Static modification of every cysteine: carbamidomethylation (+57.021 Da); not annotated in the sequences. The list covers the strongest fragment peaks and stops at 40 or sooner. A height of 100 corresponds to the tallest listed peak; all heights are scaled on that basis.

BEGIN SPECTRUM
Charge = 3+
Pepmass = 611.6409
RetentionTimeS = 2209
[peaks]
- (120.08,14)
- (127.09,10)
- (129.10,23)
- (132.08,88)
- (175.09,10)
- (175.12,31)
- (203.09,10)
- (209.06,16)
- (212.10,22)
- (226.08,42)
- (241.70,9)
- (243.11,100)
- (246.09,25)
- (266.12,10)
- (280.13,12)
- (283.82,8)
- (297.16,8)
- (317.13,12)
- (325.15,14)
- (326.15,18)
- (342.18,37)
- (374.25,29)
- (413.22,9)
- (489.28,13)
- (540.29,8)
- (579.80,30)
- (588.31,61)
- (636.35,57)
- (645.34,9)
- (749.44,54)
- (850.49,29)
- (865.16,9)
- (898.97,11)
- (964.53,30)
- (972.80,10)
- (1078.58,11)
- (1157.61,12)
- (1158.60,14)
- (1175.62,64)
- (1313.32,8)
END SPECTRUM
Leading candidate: NQVAMNPNNTIFDAKR [high, 99%]
Mods: none | Theoretical neutral mass: 1831.8999 Da | Precursor mass error: +0.5 ppm | Share of listed intensity explained: 77% | Bond coverage: 13 of 15 | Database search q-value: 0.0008 | Residues the ladder does not order: N1-Q2, A14-K15
What each peak is: 243.11: b2, 1175.62: y10, 588.31: y10 2+, 636.35: y5, 749.44: y6, 226.08: b2-NH3, 342.18: b3, 175.12: y1, 964.53: y8, 579.80: y10-NH3 2+, 374.25: y3, 850.49: y7, 246.09: int(MN), 212.10: int(NP), 326.15: int(NPN), 325.15: b3-NH3, 1158.60: y10-NH3, 120.08: imm(F), 489.28: y4, 317.13: int(AMN), 1157.61: y10-H2O, 1078.58: y9, 175.09: int(AM-CO), 203.09: int(AM), 413.22: b4, 645.34: y11 2+

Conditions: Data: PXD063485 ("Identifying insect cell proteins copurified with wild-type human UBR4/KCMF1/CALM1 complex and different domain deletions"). The sample comes from Trichoplusia ni. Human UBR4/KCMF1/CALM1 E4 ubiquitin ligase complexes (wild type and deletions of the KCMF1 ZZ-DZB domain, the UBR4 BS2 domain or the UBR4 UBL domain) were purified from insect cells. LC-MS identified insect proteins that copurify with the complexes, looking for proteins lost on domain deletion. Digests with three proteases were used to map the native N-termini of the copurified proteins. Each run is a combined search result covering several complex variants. The sample: strain: High Five cells; material: purified recombinant human UBR4/KCMF1/CALM1 complex with copurified insect proteins; extract: HisTrap affinity and size-exclusion purification. Proteins were cut into peptides with trypsin. MS instrument: Orbitrap Exploris 480 | fragmentation: HCD.